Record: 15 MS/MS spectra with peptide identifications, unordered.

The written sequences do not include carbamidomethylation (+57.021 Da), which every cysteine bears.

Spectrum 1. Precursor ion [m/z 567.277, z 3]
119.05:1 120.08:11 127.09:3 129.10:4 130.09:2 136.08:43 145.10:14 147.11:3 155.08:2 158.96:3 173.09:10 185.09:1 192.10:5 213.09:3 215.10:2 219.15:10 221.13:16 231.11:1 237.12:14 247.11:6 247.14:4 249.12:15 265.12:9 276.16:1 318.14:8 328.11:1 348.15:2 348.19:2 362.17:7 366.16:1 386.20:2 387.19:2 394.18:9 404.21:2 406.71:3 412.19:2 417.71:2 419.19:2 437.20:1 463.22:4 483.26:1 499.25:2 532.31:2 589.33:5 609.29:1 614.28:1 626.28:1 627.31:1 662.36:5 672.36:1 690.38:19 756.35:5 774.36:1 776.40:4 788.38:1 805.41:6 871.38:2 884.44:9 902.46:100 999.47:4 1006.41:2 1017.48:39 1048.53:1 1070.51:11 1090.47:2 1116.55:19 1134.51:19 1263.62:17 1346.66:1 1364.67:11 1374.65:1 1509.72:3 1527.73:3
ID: ATYTFVDPDTGKQEK (near certain, 99%)
Modifications: none
Intensity explained: 86%
Source protein: ABC efflux transporter, FtsX-domain permease protein (NVIE_028560, A0A060HPR4)
Fragment matches:
m/z 120.08: immonium F
m/z 129.10: y1-H2O
m/z 130.09: y1-NH3
m/z 136.08: immonium Y
m/z 145.10: a2
m/z 147.11: y1
m/z 155.08: b2-H2O
m/z 173.09: b2
m/z 185.09: int(DP-CO)
m/z 213.09: int(DP)
m/z 215.10: int(VD)
m/z 219.15: int(FV-CO)
m/z 221.13: int(TF-CO)
m/z 231.11: int(TF-H2O)
m/z 237.12: int(TY-CO)
m/z 247.11: int(TY-H2O)
m/z 247.14: int(FV)
m/z 249.12: int(TF)
m/z 265.12: int(TY)
m/z 276.16: y2
m/z 318.14: b3-H2O
m/z 328.11: int(DPD)
m/z 348.15: int(TYT-H2O)
m/z 348.19: int(TFV)
m/z 362.17: int(FVD)
m/z 366.16: int(TYT)
m/z 386.20: y3-H2O
m/z 387.19: y3-NH3
m/z 394.18: int(YTF-H2O)
m/z 404.21: y3
m/z 412.19: int(YTF)
m/z 419.19: b4-H2O
m/z 437.20: b4
m/z 463.22: int(TFVD)
m/z 499.25: int(PDTGK)
m/z 532.31: y4
m/z 589.33: y5
m/z 627.31: int(PDTGKQ)
m/z 690.38: y6
m/z 788.38: y7-NH3
m/z 805.41: y7
m/z 884.44: y8-H2O
m/z 902.46: y8
m/z 999.47: y9-H2O
m/z 1017.48: y9
m/z 1116.55: y10
m/z 1263.62: y11
m/z 1346.66: y12-H2O
m/z 1364.67: y12
m/z 1509.72: y13-H2O
m/z 1527.73: y13

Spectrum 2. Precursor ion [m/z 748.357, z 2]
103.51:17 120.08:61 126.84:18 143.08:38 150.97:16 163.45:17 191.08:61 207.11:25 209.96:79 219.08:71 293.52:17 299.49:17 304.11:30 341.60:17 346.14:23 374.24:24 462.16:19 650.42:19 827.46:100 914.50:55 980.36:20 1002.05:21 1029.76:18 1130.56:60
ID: SMFSESPLQDVQK (very likely, 90%)
Modifications: none
Intensity explained: 48%
Source protein: Archaeal A1A0-type ATP synthase, subunit C (atpC, A0A060HTY0)
Fragment matches:
m/z 120.08: immonium F
m/z 191.08: a2
m/z 219.08: b2
m/z 304.11: int(SES)
m/z 374.24: y3
m/z 827.46: y7
m/z 1130.56: y10

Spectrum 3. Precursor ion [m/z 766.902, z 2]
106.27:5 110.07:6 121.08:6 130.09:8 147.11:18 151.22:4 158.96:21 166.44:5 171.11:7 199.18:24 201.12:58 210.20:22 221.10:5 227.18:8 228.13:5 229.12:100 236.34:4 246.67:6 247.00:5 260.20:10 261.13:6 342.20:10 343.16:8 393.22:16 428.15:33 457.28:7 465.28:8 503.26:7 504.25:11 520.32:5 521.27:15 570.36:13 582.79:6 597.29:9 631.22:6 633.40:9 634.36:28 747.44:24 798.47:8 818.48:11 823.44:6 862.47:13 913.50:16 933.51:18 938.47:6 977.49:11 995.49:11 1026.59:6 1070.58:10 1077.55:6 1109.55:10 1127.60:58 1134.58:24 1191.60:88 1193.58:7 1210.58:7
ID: DLIGGGSDALLQM(ox)VK (near certain, 99%)
Modifications: oxidation on M13
Intensity explained: 66%
Source protein: Uncharacterized protein (NVIE_017570, A0A060HLC3)
Fragment matches:
m/z 130.09: y1-NH3
m/z 147.11: y1
m/z 171.11: int(IG)
m/z 199.18: int(LI-CO)
m/z 201.12: a2
m/z 227.18: int(LI)
m/z 228.13: int(IGG)
m/z 229.12: b2
m/z 342.20: b3
m/z 393.22: y3
m/z 457.28: y4-CH4SO
m/z 503.26: y4-H2O
m/z 504.25: y4-NH3
m/z 521.27: y4
m/z 570.36: y5-CH4SO
m/z 634.36: y5
m/z 747.44: y6
m/z 818.48: y7
m/z 933.51: y8
m/z 1070.58: y11-CH4SO
m/z 1077.55: y10
m/z 1127.60: y12-CH4SO
m/z 1134.58: y11
m/z 1191.60: y12

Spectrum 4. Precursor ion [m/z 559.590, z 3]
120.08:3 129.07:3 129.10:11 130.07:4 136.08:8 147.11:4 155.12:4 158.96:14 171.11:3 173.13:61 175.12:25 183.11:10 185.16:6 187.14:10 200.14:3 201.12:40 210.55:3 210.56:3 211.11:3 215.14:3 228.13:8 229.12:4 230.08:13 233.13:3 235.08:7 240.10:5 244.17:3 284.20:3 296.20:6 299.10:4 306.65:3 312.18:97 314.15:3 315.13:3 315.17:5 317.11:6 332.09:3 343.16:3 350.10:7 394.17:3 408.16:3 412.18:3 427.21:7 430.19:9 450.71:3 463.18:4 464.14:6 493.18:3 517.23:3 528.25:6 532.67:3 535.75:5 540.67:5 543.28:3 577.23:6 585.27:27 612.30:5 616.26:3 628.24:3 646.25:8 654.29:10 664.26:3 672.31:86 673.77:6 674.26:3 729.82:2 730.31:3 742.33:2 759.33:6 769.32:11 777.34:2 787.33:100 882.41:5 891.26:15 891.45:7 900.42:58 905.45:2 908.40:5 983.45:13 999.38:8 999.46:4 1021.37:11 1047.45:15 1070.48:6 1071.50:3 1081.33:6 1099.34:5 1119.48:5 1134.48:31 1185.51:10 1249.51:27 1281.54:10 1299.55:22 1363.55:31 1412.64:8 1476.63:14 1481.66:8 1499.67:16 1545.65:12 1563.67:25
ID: ISLNDSM(ox)IDSGTDHR (near certain, 99%)
Modifications: oxidation on M7
Intensity explained: 78%
Source protein: Uncharacterized protein (NVIE_028900, A0A060HUR1)
Fragment matches:
m/z 173.13: a2
m/z 175.12: y1
m/z 183.11: b2-H2O
m/z 200.14: int(LN-CO)
m/z 201.12: b2
m/z 228.13: int(LN)
m/z 229.12: int(ID)
m/z 230.08: int(ND)
m/z 235.08: int(SM(ox))
m/z 296.20: b3-H2O
m/z 299.10: int(NDS-H2O)
m/z 312.18: y2
m/z 315.17: int(SLN)
m/z 317.11: int(NDS)
m/z 332.09: int(DSM(ox)-H2O)
m/z 343.16: int(LND)
m/z 350.10: int(DSM(ox))
m/z 394.17: y7++
m/z 427.21: y3
m/z 430.19: int(SLND)
m/z 450.71: y8++
m/z 463.18: int(DSM(ox)I)
m/z 464.14: int(NDSM(ox))
m/z 528.25: y4
m/z 543.28: b5
m/z 585.27: y5
m/z 612.30: b6-H2O
m/z 616.26: y11-H2O++
m/z 654.29: y6-H2O
m/z 672.31: y6
m/z 673.77: y12-NH3++
m/z 729.82: y13-H2O++
m/z 730.31: y13-NH3++
m/z 769.32: y7-H2O
m/z 777.34: b7
m/z 787.33: y7
m/z 882.41: y8-H2O
m/z 900.42: y8
m/z 983.45: y9-CH4SO
m/z 1047.45: y9
m/z 1070.48: y10-CH4SO
m/z 1134.48: y10
m/z 1185.51: y11-CH4SO
m/z 1249.51: y11
m/z 1299.55: y12-CH4SO
m/z 1363.55: y12
m/z 1412.64: y13-CH4SO
m/z 1476.63: y13
m/z 1499.67: y14-CH4SO
m/z 1545.65: y14-H2O
m/z 1563.67: y14

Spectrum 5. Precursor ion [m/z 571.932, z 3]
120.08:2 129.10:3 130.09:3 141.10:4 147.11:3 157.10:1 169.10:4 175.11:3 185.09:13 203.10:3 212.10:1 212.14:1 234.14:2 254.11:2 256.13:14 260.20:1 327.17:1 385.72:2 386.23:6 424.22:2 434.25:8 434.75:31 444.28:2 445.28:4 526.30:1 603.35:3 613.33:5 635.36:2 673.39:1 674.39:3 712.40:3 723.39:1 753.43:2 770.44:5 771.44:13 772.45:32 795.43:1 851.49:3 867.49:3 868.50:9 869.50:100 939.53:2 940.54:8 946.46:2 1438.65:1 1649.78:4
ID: M(ox)KEEFSSM(ox)VSHELK (very likely, 90%)
Modifications: oxidation on M1 and oxidation on M8
Intensity explained: 9%
Source protein: histidine kinase (NVIE_001570, A0A060HME2)
Fragment matches:
m/z 120.08: immonium F
m/z 129.10: y1-H2O
m/z 130.09: y1-NH3
m/z 147.11: y1
m/z 212.14: b2-CH4SO
m/z 260.20: y2
m/z 526.30: y4
m/z 613.33: y5
m/z 712.40: y6
m/z 795.43: y7-CH4SO
m/z 946.46: y8
m/z 1438.65: y12

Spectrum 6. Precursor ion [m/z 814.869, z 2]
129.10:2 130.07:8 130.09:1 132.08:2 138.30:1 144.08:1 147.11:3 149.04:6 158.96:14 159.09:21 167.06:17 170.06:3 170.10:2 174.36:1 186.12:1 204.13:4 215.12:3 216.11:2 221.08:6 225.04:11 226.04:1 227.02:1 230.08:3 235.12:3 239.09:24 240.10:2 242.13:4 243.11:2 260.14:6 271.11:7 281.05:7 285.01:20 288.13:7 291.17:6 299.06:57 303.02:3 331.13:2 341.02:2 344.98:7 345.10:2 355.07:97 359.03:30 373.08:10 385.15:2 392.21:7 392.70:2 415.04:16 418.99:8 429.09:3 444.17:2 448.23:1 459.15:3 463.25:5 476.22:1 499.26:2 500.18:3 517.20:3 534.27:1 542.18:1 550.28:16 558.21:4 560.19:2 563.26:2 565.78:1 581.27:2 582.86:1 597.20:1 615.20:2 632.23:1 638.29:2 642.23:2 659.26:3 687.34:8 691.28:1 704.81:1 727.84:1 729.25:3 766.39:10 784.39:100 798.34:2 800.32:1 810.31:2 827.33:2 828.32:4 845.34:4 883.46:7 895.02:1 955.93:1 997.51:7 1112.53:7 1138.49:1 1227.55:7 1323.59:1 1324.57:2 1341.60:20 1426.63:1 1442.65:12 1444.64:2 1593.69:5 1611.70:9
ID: WTNDDNVPHSATSGK (near certain, 99%)
Modifications: none
Intensity explained: 41%
Source protein: Blue (Type 1) copper domain-containing protein (NVIE_029580, A0A060HUZ2)
Fragment matches:
m/z 129.10: y1-H2O
m/z 130.09: y1-NH3
m/z 147.11: y1
m/z 159.09: immonium W
m/z 186.12: y2-H2O
m/z 204.13: y2
m/z 260.14: a2
m/z 288.13: b2
m/z 291.17: y3
m/z 331.13: int(TND)
m/z 345.10: int(NDD)
m/z 385.15: b3-NH3
m/z 392.21: y4
m/z 392.70: y8++
m/z 444.17: int(DDNV)
m/z 448.23: int(NVPH)
m/z 459.15: int(NDDN)
m/z 463.25: y5
m/z 499.26: y10++
m/z 500.18: b4-NH3
m/z 517.20: b4
m/z 550.28: y6
m/z 581.27: int(PHSATS)
m/z 615.20: b5-NH3
m/z 632.23: b5
m/z 687.34: y7
m/z 729.25: b6-NH3
m/z 766.39: y8-H2O
m/z 784.39: y8
m/z 827.33: b7-H2O
m/z 828.32: b7-NH3
m/z 845.34: b7
m/z 883.46: y9
m/z 997.51: y10
m/z 1112.53: y11
m/z 1227.55: y12
m/z 1323.59: y13-H2O
m/z 1324.57: y13-NH3
m/z 1341.60: y13
m/z 1442.65: y14

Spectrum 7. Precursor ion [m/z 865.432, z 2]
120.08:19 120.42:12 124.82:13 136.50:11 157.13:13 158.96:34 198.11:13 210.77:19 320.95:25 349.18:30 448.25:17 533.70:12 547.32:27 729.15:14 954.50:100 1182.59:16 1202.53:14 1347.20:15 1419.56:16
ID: LAFDTNNPFYVVSSR (very likely, 90%)
Modifications: none
Intensity explained: 53%
Source protein: Putative signal peptidase I (NVIE_017480, A0A060HR70)
Fragment matches:
m/z 120.08: immonium F
m/z 157.13: a2
m/z 349.18: y3
m/z 448.25: y4
m/z 547.32: y5
m/z 954.50: y8
m/z 1182.59: y10

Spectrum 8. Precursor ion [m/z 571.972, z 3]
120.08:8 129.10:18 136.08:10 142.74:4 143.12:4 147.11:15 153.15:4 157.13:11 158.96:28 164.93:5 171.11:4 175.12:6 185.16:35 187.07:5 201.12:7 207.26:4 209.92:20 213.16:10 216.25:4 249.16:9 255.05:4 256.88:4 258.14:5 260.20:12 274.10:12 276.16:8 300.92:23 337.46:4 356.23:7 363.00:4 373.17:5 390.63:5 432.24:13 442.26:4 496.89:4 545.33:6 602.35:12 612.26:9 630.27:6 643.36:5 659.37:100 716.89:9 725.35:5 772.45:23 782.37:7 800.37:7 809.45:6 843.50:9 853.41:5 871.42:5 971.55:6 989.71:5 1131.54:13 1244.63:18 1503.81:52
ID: TGDVAEGIGAAIGGIGVEK (near certain, 99%)
Modifications: none
Intensity explained: 46%
Source protein: DUF1512 domain-containing protein (NVIE_007830, A0A060HP75)
Fragment matches:
m/z 129.10: y1-H2O
m/z 143.12: int(VA-CO)
m/z 147.11: y1
m/z 171.11: int(VA)
m/z 187.07: int(EG)
m/z 258.14: y2-H2O
m/z 274.10: b3
m/z 276.16: y2
m/z 373.17: b4
m/z 432.24: y4
m/z 545.33: y5
m/z 602.35: y6
m/z 612.26: b7-H2O
m/z 630.27: b7
m/z 659.37: y7
m/z 725.35: b8-H2O
m/z 772.45: y8
m/z 782.37: b9-H2O
m/z 800.37: b9
m/z 843.50: y9
m/z 853.41: b10-H2O
m/z 871.42: b10
m/z 971.55: y11

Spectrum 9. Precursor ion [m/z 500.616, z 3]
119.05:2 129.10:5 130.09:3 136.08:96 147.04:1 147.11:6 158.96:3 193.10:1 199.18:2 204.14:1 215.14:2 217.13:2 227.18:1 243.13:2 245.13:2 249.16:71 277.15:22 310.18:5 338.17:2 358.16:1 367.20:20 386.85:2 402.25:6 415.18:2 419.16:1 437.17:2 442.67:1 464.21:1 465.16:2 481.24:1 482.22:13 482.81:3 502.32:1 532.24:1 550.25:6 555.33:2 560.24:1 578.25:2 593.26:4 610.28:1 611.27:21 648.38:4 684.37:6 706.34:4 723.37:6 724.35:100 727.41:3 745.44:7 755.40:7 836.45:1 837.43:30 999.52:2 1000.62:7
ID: IRVGEEAPFVGVAR (very likely, 90%)
Modifications: none
Intensity explained: 7%
Source protein: PKD domain-containing protein (NVIE_000510, A0A060HBT0)
Fragment matches:
m/z 402.25: y4
m/z 555.33: b5
m/z 648.38: y6
m/z 684.37: b6
m/z 727.41: a7
m/z 745.44: y7
m/z 755.40: b7
m/z 999.52: b9

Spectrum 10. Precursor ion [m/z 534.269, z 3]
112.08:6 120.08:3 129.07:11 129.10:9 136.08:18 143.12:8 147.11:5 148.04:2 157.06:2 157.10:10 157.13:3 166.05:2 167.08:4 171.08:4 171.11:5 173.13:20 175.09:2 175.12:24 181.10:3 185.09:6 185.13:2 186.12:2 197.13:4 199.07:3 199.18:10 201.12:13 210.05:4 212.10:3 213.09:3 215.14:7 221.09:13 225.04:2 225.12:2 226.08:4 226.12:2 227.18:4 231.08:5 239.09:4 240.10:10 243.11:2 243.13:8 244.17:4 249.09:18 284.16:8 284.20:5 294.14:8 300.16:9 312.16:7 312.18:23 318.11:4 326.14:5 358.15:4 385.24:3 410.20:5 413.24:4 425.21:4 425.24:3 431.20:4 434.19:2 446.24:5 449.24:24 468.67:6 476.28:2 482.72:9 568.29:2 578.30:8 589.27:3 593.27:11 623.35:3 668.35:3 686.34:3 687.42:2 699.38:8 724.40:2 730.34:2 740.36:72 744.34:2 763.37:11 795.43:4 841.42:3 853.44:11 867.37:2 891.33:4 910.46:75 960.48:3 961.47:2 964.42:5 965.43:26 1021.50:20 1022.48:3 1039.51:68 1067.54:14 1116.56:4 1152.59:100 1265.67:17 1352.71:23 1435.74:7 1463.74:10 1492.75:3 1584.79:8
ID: M(ox)TSILEGIYQHHR (near certain, 99%)
Modifications: oxidation on M1
Intensity explained: 66%
Source protein: ABC-1 domain-containing protein (NVIE_027970, A0A060HKN0)
Fragment matches:
m/z 136.08: immonium Y
m/z 143.12: int(GI-CO)
m/z 171.11: int(GI)
m/z 173.13: int(SI-CO)
m/z 175.12: y1
m/z 185.09: b2-CH4SO
m/z 199.18: int(IL-CO)
m/z 201.12: int(SI)
m/z 215.14: int(LE-CO)
m/z 221.09: a2
m/z 225.12: y3++
m/z 227.18: int(IL)
m/z 231.08: b2-H2O
m/z 243.13: int(LE)
m/z 249.09: b2
m/z 300.16: int(LEG)
m/z 312.18: y2
m/z 318.11: b3-H2O
m/z 413.24: int(ILEG)
m/z 431.20: b4-H2O
m/z 449.24: y3
m/z 568.29: y9-NH3++
m/z 668.35: y11-NH3++
m/z 730.34: b7-H2O
m/z 740.36: y5
m/z 853.44: y6
m/z 910.46: y7
m/z 1021.50: y8-H2O
m/z 1022.48: y8-NH3
m/z 1039.51: y8
m/z 1152.59: y9
m/z 1265.67: y10
m/z 1352.71: y11
m/z 1435.74: y12-H2O

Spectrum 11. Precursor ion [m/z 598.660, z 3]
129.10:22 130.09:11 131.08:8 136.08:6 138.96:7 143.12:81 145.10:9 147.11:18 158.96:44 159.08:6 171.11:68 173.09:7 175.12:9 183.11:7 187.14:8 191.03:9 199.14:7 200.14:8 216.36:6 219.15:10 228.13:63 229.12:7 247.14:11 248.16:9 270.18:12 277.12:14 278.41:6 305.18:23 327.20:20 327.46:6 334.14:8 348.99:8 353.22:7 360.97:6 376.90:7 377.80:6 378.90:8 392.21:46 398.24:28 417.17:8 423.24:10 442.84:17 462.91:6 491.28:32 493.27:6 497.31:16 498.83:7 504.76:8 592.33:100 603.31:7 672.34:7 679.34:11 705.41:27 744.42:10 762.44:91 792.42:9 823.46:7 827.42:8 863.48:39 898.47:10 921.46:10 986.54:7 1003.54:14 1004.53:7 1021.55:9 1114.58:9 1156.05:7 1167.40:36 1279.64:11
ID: AVVQVFEGTTGLTVSGTK (near certain, 99%)
Modifications: none
Intensity explained: 70%
Source protein: A-type ATP synthase subunit B (atpB, A0A060HSU8)
Fragment matches:
m/z 129.10: y1-H2O
m/z 130.09: y1-NH3
m/z 131.08: int(GT-CO)
m/z 143.12: a2
m/z 147.11: y1
m/z 159.08: int(GT)
m/z 171.11: b2
m/z 199.14: int(VV)
m/z 200.14: int(VQ-CO)
m/z 219.15: int(VF-CO)
m/z 228.13: int(VQ)
m/z 247.14: int(VF)
m/z 248.16: y2
m/z 270.18: b3
m/z 277.12: int(FE)
m/z 305.18: y3
m/z 327.20: int(VVQ)
m/z 334.14: int(FEG)
m/z 392.21: y4
m/z 398.24: b4
m/z 423.24: y9-H2O++
m/z 491.28: y5
m/z 497.31: b5
m/z 592.33: y6
m/z 705.41: y7
m/z 744.42: y8-H2O
m/z 762.44: y8
m/z 863.48: y9
m/z 1003.54: y11-H2O
m/z 1004.53: y11-NH3
m/z 1021.55: y11
m/z 1279.64: y13-H2O

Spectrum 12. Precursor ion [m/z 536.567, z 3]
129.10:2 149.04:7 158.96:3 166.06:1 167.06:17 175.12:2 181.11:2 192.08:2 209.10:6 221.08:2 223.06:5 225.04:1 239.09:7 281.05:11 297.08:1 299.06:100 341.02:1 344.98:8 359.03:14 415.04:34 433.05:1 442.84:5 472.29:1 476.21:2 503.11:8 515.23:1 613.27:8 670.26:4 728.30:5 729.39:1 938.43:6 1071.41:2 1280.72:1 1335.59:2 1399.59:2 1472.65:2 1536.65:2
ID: AHM(ox)EANPLDHGEDR (very likely, 90%)
Modifications: oxidation on M3
Intensity explained: 16%
Source protein: Putative FeS cluster assembly protein sufD (sufD, A0A060HQN8)
Fragment matches:
m/z 175.12: y1
m/z 181.11: a2
m/z 209.10: b2
m/z 476.21: y4
m/z 515.23: p-CH4SO+++
m/z 613.27: y5
m/z 670.26: b6
m/z 728.30: y6
m/z 938.43: y8
m/z 1335.59: y12-CH4SO
m/z 1399.59: y12
m/z 1472.65: y13-CH4SO
m/z 1536.65: y13

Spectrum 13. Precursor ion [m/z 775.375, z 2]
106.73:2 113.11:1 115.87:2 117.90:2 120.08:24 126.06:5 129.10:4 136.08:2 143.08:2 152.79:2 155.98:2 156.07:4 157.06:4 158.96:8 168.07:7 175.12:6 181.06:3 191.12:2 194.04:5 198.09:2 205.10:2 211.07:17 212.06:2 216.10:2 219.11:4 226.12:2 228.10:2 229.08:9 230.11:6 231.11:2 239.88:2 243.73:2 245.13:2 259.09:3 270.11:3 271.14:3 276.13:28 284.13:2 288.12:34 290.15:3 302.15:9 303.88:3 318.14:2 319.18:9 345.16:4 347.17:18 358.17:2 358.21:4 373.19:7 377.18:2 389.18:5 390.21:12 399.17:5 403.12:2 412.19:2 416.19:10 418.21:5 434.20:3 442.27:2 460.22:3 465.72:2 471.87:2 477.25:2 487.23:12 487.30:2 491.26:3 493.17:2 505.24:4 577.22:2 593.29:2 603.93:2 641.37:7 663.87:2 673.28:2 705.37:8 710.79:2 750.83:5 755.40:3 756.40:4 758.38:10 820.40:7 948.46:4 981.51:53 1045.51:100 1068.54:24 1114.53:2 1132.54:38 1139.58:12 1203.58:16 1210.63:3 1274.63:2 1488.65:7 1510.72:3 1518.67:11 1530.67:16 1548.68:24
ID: AGFAASPQDAM(ox)QALR (near certain, 99%)
Modifications: oxidation on M11
Intensity explained: 57%
Source protein: Putative pre-mRNA processing ribonucleoprotein, snoRNA-binding domain (NVIE_017460, A0A060HHE1)
Fragment matches:
m/z 120.08: immonium F
m/z 175.12: y1
m/z 230.11: int(AAS)
m/z 276.13: b3
m/z 290.15: int(FAA)
m/z 319.18: a4
m/z 347.17: b4
m/z 377.18: int(FAAS)
m/z 390.21: a5
m/z 412.19: int(PQDA)
m/z 418.21: b5
m/z 465.72: y8-H2O++
m/z 477.25: a6
m/z 487.23: b6-H2O
m/z 487.30: y4
m/z 505.24: b6
m/z 593.29: y11-H2O++
m/z 641.37: y6-CH4SO
m/z 705.37: y6
m/z 756.40: y7-CH4SO
m/z 820.40: y7
m/z 948.46: y8
m/z 981.51: y9-CH4SO
m/z 1045.51: y9
m/z 1068.54: y10-CH4SO
m/z 1114.53: y10-H2O
m/z 1132.54: y10
m/z 1139.58: y11-CH4SO
m/z 1203.58: y11
m/z 1274.63: y12

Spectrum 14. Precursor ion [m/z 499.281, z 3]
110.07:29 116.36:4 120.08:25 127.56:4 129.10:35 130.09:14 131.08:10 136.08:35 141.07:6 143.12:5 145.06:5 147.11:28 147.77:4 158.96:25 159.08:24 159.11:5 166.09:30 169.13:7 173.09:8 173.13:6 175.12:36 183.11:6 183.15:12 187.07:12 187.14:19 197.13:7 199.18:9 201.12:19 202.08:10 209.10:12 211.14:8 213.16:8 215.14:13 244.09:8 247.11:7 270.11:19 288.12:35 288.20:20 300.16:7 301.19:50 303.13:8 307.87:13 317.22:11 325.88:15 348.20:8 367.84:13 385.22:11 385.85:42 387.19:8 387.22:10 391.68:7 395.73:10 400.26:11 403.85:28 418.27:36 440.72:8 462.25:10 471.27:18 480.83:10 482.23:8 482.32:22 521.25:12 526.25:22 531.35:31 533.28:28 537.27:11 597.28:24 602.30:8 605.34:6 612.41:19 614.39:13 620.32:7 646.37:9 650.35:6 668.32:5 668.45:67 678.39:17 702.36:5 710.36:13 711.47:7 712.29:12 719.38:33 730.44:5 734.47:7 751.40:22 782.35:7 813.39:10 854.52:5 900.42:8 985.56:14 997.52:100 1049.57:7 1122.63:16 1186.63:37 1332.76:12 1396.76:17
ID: VPIHASNVM(ox)ITGLK (near certain, 99%)
Modifications: oxidation on M9
Intensity explained: 28%
Source protein: Large ribosomal subunit protein uL24 (rpl24p, A0A060HGH2)
Fragment matches:
m/z 110.07: immonium H
m/z 129.10: y1-H2O
m/z 130.09: y1-NH3
m/z 147.11: y1
m/z 159.11: y3++
m/z 169.13: a2
m/z 197.13: b2
m/z 201.12: y4-NH3++
m/z 317.22: y3
m/z 348.20: int(PIH)
m/z 400.26: y4-H2O
m/z 418.27: y4
m/z 531.35: y5
m/z 605.34: b6
m/z 614.39: y6-CH4SO
m/z 620.32: int(PIHASN)
m/z 650.35: y12++
m/z 678.39: y6
m/z 702.36: b7-NH3
m/z 719.38: b7
m/z 985.56: y10-CH4SO
m/z 1049.57: y10
m/z 1122.63: y11-CH4SO
m/z 1186.63: y11
m/z 1332.76: y13-CH4SO
m/z 1396.76: y13

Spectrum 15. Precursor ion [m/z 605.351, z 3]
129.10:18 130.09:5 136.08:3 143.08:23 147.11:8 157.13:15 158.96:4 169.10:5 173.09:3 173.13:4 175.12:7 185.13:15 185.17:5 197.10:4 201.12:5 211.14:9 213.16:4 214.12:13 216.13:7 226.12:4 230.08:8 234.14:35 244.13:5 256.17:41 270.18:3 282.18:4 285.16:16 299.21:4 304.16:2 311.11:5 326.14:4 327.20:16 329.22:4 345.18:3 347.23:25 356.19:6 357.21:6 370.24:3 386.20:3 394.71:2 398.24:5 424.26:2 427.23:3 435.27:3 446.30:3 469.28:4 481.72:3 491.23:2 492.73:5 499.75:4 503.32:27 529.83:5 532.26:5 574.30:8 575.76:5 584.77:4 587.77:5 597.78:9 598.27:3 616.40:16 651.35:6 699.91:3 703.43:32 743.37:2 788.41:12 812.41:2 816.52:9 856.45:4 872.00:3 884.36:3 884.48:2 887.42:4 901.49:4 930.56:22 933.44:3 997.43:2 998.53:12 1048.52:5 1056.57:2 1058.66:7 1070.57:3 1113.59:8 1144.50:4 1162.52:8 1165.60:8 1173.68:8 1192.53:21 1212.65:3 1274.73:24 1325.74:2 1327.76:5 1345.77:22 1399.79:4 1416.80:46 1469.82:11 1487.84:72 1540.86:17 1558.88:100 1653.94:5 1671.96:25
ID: AAIAAAATDKNLSIGVISK (near certain, 99%)
Modifications: none
Intensity explained: 76%
Source protein: succinate dehydrogenase (sdhA, A0A060HMQ1)
Fragment matches:
m/z 129.10: y1-H2O
m/z 130.09: y1-NH3
m/z 143.08: b2
m/z 147.11: y1
m/z 157.13: int(AI-CO)
m/z 173.09: int(AT)
m/z 173.13: int(LS-CO)
m/z 185.13: int(AI)
m/z 185.17: int(VI-CO)
m/z 201.12: int(LS)
m/z 213.16: int(VI)
m/z 214.12: int(AAA)
m/z 216.13: y2-H2O
m/z 234.14: y2
m/z 244.13: int(DK)
m/z 256.17: b3
m/z 270.18: int(IGV)
m/z 285.16: int(AAAA)
m/z 299.21: a4
m/z 327.20: b4
m/z 329.22: y3-H2O
m/z 345.18: int(TDK)
m/z 347.23: y3
m/z 357.21: int(SIGV)
m/z 370.24: a5
m/z 398.24: b5
m/z 446.30: y4
m/z 469.28: b6
m/z 503.32: y5
m/z 529.83: y10++
m/z 616.40: y6
m/z 699.91: y14-H2O++
m/z 703.43: y7
m/z 816.52: y8
m/z 872.00: y18++
m/z 884.48: b10
m/z 930.56: y9
m/z 998.53: b11
m/z 1058.66: y10
m/z 1173.68: y11
m/z 1274.73: y12
m/z 1327.76: y13-H2O
m/z 1345.77: y13
m/z 1399.79: y14-NH3
m/z 1416.80: y14
m/z 1469.82: y15-H2O
m/z 1487.84: y15
m/z 1540.86: y16-H2O
m/z 1558.88: y16
m/z 1653.94: y17-H2O
m/z 1671.96: y17

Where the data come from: The biological source of the sample is Nitrososphaera viennensis EN76. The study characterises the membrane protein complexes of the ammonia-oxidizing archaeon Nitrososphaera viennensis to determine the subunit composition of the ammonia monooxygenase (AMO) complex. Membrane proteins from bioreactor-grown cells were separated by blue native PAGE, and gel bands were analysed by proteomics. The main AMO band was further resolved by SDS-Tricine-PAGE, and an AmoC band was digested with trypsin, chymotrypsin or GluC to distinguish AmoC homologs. Digestion: trypsin. The instrument used was Q Exactive HF. Charge deconvolution was applied to those fragments whose charge was readable.